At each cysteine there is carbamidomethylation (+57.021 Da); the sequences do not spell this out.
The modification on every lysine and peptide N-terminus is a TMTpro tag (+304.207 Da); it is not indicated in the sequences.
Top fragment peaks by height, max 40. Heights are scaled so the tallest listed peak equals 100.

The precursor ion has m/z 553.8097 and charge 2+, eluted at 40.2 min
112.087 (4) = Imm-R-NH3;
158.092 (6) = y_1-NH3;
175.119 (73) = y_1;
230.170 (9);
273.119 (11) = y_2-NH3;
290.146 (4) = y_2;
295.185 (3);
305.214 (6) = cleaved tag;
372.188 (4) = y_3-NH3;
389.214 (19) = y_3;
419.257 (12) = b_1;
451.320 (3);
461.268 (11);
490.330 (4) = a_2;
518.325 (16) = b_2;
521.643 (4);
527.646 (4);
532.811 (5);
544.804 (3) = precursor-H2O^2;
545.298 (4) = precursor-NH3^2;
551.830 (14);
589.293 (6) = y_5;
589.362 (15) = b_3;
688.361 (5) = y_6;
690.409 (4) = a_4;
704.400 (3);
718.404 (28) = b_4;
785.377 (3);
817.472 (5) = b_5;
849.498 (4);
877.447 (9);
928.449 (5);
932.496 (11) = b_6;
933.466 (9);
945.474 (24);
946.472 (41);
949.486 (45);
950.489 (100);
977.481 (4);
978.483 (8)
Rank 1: NVAEVDR - near certain
Modifications: only the fixed ones; Chemical formula: C40[13C]7H80N12[15N]2O16; Calculated monoisotopic mass: 1105.6052 Da; Mass error: -0.3 ppm; Measured neutral mass: 1105.605 Da; Peptide ends: one end was not made by the enzyme; Residues the ladder does not order: none

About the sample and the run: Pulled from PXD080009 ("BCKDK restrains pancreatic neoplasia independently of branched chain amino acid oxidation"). The sample was taken from Mus musculus. Digestion enzyme: trypsin. Instrument: Orbitrap Fusion Lumos (fragmentation by HCD).